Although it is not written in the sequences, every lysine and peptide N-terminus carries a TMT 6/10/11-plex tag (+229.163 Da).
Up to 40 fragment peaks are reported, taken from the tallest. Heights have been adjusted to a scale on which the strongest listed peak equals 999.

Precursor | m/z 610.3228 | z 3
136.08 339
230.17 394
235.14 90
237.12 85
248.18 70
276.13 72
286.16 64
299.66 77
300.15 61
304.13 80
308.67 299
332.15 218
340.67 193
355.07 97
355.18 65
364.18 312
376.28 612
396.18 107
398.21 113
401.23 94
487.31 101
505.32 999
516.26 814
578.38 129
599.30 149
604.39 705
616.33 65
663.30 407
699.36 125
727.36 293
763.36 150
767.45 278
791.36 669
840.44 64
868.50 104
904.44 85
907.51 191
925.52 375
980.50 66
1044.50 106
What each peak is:
376.28: y1
505.32: y2
604.39: y3
767.45: y4
868.50: y5
925.52: y6
401.23: b2
516.26: b3
663.30: b4
791.36: b5
904.44: b6
487.31: y2-H2O
907.51: y6-H2O
599.30: b4-CH4SO
727.36: b5-CH4SO
840.44: b6-CH4SO
1044.50: b8-H2O
763.36: a5
136.08: immonium Y
230.17: whole tag
Leading candidate: GNDM[Oxidation]QIGTYVEK, confident, 99%
Modifications: oxidation on M4 | Elemental formula: C73[13C]8H131N17[15N]2O26S | Calculated monoisotopic mass: 1827.9442 Da | Matched intensity: 74% | Backbone bonds with an ion: 10 of 11 | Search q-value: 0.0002

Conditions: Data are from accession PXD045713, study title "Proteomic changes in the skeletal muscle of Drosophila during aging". Sample source (organism): Drosophila melanogaster. Experimental condition: run type: fraction series; strain: w1118; material: thorax (skeletal muscle), male; mixed conditions: age 1 week and 8 weeks; fraction: 13. Enzymatic digestion was performed using trypsin. Recorded with HCD fragmentation (instrument: Orbitrap Fusion).